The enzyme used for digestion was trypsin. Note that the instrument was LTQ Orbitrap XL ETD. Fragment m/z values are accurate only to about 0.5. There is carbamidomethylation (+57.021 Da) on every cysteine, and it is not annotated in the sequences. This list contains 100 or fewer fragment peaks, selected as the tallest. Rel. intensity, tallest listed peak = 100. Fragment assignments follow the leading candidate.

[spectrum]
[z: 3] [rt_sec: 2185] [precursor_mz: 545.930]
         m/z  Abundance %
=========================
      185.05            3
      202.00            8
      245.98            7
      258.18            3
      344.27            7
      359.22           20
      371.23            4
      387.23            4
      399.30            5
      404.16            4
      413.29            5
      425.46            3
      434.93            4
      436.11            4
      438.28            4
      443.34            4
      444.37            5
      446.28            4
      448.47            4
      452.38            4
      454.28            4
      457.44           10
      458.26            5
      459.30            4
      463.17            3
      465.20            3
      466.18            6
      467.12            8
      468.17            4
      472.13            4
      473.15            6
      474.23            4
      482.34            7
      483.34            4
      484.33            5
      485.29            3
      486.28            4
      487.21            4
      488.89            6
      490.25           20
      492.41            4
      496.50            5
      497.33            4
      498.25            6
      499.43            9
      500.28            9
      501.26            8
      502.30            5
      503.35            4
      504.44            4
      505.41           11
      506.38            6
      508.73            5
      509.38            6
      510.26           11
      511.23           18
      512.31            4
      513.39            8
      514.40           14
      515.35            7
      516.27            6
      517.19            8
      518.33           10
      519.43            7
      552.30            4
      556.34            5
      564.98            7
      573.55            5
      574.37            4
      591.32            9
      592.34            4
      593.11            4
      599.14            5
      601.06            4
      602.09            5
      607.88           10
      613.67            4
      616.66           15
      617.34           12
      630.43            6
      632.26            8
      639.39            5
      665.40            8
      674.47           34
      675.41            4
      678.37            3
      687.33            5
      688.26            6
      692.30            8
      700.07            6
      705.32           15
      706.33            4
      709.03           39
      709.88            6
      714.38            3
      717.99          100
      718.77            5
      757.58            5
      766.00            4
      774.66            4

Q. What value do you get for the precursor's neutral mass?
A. The m/z less the proton mass (1.00728), all multiplied by 3, is 1634.768 Da.

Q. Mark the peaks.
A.
359.22: y3 +IAR
490.25: y4 +M
591.32: y5 +T
705.32: y6 +N
616.66: y10(2+)
674.47: y11(2+) +D
717.99: y12(2+) +S
517.19: y13(3+) +N
404.16: b4
607.88: y10-H2O(2+)
709.03: y12-H2O(2+)
514.40: b9-H2O(2+)
592.34: y5 isotope
706.33: y6 isotope

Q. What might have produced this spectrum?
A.
#1 SNSDERLENTMIAR, probability 99%